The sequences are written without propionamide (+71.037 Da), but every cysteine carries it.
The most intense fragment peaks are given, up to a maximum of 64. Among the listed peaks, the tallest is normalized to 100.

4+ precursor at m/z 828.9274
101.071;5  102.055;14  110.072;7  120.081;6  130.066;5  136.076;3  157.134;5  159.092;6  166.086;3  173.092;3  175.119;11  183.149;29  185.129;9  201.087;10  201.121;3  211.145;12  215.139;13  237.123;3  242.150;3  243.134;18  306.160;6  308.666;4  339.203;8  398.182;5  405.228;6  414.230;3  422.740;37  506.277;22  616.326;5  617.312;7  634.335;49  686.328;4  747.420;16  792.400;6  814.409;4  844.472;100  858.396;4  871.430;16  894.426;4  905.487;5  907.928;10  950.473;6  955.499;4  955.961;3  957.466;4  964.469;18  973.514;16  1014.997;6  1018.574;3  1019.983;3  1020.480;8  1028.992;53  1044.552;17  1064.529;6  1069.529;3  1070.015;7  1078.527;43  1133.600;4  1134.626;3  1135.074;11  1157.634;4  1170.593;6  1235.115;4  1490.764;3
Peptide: LEVNQAHLLDELDHNWEVLAEPIQTVMR
Probability: 0.99
Calculated monoisotopic mass: 3311.6609 Da
Explained intensity: 91%
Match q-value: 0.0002
Observed mass: 3311.680 Da
Labelled peaks:
101.07: Q immonium
102.06: E immonium
110.07: H immonium
157.13: internal-LA-CO
159.09: W immonium
173.09: internal-AE-CO
175.12: y1
183.15: internal-PI-CO
185.13: internal-LA
201.09: internal-AE
201.12: internal-TV
211.15: internal-PI
215.14: a2
242.15: internal-IQ
243.13: b2
306.16: y2
308.67: y5-H2O(2+)
339.20: internal-PIQ
405.23: y3
414.23: y7-NH3(2+)
422.74: y7(2+)
506.28: y4
616.33: y5-H2O
617.31: y5-NH3
634.34: y5
686.33: b17(3+)
747.42: y6
792.40: b7
814.41: b14(2+)
844.47: y7
871.43: b15(2+)
905.49: b8
955.50: y8-H2O
955.96: b16-NH3(2+)
964.47: b16(2+)
973.51: y8
1018.57: b9
1019.98: b17-H2O(2+)
1020.48: b17-NH3(2+)
1028.99: b17(2+)
1044.55: y9
1069.53: b18-H2O(2+)
1070.02: b18-NH3(2+)
1078.53: b18(2+)
1133.60: b10
1135.07: b19(2+)
1157.63: y10
1170.59: b20(2+)
1235.12: b21(2+)
1490.76: b13

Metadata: Protease for the digest: trypsin. The instrument used was Q Exactive.